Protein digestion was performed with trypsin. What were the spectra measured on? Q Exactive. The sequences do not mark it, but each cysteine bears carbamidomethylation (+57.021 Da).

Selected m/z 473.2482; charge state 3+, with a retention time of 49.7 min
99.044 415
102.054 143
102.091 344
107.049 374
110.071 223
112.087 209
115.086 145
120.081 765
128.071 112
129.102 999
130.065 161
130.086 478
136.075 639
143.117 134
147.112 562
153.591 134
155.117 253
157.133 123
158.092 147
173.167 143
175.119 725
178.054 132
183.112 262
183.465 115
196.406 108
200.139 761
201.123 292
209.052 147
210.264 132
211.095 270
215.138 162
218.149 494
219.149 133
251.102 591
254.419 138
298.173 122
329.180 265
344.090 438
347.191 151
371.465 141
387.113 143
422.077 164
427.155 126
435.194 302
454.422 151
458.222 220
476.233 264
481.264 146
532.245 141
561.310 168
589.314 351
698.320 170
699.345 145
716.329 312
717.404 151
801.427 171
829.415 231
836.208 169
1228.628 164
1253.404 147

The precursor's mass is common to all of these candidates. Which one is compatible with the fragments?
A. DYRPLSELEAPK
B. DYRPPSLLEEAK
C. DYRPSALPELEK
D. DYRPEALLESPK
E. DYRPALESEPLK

DYRPPSLLEEAK (B). Looking at matched b and y ions, we get 3 for A, 9 for B, 3 for C, 3 for D and 3 for E.

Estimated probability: 99%
Annotation:
ion	m/z
y1 +K	147.112
y2 +A	218.149
y3 +E	347.191
y4 +E	476.233
y5 +L	589.314
b3 +DYR	435.194
b4 +P	532.245
b6 +PS	716.329
b7 +L	829.415
y1-H2O	129.102
y1-NH3	130.086
y2-H2O	200.139
y2-NH3	201.123
y3-H2O	329.180
y4-H2O	458.222
y10-H2O^2	561.310
b6-H2O	698.320
a2	251.102
internal PSL	298.173
imm(E)	102.054
imm(R-NH3)	112.087
imm(Y)	136.075